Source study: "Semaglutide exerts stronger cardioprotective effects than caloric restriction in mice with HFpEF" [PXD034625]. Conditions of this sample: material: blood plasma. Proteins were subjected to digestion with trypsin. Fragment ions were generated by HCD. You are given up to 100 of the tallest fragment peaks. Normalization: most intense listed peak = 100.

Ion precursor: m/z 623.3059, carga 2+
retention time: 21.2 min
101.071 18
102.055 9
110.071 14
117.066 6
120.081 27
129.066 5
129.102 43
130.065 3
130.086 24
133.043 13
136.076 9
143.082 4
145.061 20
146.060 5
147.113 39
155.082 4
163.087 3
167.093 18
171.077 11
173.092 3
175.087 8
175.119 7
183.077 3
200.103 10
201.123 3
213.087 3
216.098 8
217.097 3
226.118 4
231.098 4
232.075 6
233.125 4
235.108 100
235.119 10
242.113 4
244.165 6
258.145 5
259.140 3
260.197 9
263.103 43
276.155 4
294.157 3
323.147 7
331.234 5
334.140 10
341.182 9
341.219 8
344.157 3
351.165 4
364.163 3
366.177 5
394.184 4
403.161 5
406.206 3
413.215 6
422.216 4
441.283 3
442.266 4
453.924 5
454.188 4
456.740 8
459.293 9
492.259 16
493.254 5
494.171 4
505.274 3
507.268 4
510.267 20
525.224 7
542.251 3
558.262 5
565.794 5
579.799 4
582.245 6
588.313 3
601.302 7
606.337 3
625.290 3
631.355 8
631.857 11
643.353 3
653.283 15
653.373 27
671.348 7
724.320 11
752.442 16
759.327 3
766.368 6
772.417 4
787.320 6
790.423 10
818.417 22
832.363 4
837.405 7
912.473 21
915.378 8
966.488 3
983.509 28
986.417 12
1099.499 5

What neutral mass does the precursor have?
Result 1244.597 Da; calc: (m/z − 1.00728) × 2.

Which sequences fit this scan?
DFAC[Carbamidomethyl]VH[Carbamidomethyl]QALK
Assignment confidence: 0.90
Competing matches: none found

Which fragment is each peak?
101.071 is imm. Q; 110.071 is imm. H; 120.081 is imm. F; 129.102 is y1-H2O; 130.086 is y1-NH3; 133.043 is imm. C(cam); 147.113 is y1; 200.103 is int QA; 232.075 is int AC[Carbamidomethyl]; 235.108 is a2; 260.197 is y2; 263.103 is b2; 294.157 is int VH[Carbamidomethyl]; 323.147 is int H[Carbamidomethyl]Q; 331.234 is y3; 334.140 is b3; 394.184 is int H[Carbamidomethyl]QA; 422.216 is int VH[Carbamidomethyl]Q; 441.283 is y4-H2O; 442.266 is y4-NH3; 454.188 is int C[Carbamidomethyl]VH[Carbamidomethyl]; 456.740 is y7(2+); 459.293 is y4; 492.259 is y8(2+); 493.254 is int VH[Carbamidomethyl]QA; 494.171 is b4; 507.268 is int H[Carbamidomethyl]QAL; 525.224 is int AC[Carbamidomethyl]VH[Carbamidomethyl]; 565.794 is y9(2+); 582.245 is int C[Carbamidomethyl]VH[Carbamidomethyl]Q; 653.373 is y5; 752.442 is y6; 759.327 is a6; 787.320 is b6; 912.473 is y7; 915.378 is b7; 966.488 is y8-NH3; 983.509 is y8; 986.417 is b8; 1099.499 is b9

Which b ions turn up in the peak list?
b2, b3, b4, b6, b7, b8 and b9.

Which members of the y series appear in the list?
y1, y2, y3, y4, y5, y6, y7, y8 and y9.